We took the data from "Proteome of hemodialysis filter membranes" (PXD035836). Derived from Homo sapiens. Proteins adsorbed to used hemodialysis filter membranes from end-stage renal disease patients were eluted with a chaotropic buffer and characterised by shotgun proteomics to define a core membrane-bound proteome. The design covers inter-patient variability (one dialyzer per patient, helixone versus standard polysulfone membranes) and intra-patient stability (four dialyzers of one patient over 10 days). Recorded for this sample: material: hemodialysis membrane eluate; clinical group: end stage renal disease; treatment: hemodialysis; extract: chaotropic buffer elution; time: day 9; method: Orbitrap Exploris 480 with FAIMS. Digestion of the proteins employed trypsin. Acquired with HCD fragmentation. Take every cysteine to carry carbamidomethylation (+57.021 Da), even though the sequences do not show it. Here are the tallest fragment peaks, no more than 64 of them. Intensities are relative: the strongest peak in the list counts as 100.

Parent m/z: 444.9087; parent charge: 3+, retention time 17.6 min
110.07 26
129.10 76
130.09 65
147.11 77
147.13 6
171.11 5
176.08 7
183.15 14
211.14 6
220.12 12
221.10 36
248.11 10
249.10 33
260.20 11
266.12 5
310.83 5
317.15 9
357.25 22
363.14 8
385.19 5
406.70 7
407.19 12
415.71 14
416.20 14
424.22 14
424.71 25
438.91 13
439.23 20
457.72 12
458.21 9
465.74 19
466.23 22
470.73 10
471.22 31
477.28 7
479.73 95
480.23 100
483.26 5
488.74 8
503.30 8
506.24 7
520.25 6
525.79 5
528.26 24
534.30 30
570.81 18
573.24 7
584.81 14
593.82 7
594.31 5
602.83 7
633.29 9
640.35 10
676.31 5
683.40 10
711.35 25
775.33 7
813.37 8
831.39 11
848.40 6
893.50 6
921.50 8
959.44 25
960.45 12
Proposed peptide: QHNNRPTQPLK - 99%
Mods: none
Precursor mass error: -1.2 ppm
Intensity explained: 72%
Cleavages seen: 8 of 10
Source protein: Carbonic anhydrase 1 (CA1, P00915)
Location: 243-253
Taxon: Homo sapiens
Order not fixed by the main ion series: N4-R5, P6-T7
Annotation:
* 110.07 = H immonium
* 129.10 = y1-H2O+
* 130.09 = y1-NH3+
* 147.11 = y1+
* 183.15 = int. PL-CO
* 211.14 = int. PL
* 248.11 = b2-H2O+
* 249.10 = b2-NH3+
* 260.20 = y2+
* 266.12 = b2+
* 317.15 = b5-NH3++
* 357.25 = y3+
* 363.14 = b3-NH3+
* 385.19 = int. NNR
* 415.71 = b7-H2O++
* 416.20 = b7-NH3++
* 424.22 = int. PTQP
* 424.71 = b7++
* 438.91 = p-H2O+++
* 439.23 = p-NH3+++
* 477.28 = y8++
* 479.73 = b8-H2O++
* 480.23 = b8-NH3++
* 483.26 = int. RPTQ
* 488.74 = b8++
* 525.79 = y9-NH3++
* 528.26 = b9-H2O++
* 534.30 = y9++
* 584.81 = b10-H2O++
* 593.82 = y10-H2O++
* 594.31 = y10-NH3++
* 602.83 = y10++
* 633.29 = b5-NH3+
* 683.40 = y6+
* 831.39 = b7-NH3+
* 848.40 = b7+
* 959.44 = b8-NH3+